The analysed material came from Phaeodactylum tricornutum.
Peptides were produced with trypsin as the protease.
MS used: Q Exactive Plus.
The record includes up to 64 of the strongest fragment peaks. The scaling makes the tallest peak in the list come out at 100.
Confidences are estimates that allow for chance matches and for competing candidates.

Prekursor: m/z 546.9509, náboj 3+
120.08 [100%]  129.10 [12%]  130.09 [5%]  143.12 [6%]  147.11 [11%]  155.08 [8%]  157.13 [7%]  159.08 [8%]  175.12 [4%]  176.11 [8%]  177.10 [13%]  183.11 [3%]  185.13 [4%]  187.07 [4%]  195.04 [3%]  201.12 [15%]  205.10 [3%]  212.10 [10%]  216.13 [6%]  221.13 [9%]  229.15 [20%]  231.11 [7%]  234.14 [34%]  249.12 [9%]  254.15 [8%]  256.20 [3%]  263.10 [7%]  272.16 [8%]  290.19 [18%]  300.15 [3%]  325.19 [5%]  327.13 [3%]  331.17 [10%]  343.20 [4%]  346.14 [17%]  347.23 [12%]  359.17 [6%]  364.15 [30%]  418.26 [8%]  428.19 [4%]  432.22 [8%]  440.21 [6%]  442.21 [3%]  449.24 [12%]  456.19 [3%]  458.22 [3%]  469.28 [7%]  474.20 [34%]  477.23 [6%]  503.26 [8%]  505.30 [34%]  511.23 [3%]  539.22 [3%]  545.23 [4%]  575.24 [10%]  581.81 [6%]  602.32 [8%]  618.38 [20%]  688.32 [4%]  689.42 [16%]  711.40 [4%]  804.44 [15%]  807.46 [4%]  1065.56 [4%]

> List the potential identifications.
  FTDIPGGFDALSAISK, confident, 99%

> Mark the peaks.
mz,ion
120.08,immonium F
505.30,y5
474.20,internal PGGFD
234.14,y2
364.15,b3
618.38,y6
346.14,b3-H2O
689.42,y7
804.44,y8
201.12,y4-NH3++
177.10,internal GF-CO
347.23,y3
129.10,y1-H2O
449.24,a4
147.11,y1
212.10,internal PGG
249.12,b2
221.13,a2
272.16,internal ALS
418.26,y4
254.15,internal ALS-H2O
159.08,internal SA
155.08,internal PG
157.13,internal AL-CO
231.11,b2-H2O
263.10,internal FD
477.23,b4
216.13,y2-H2O
581.81,y12++
130.09,y1-NH3
325.19,internal IPGG
1065.56,y11
185.13,internal AL
545.23,internal PGGFDA
343.20,internal ALSA
688.32,b7
187.07,internal DA
205.10,internal GF
300.15,internal DAL

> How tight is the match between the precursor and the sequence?
The calculated m/z comes out at 546.9506, for an error of +0.5 ppm.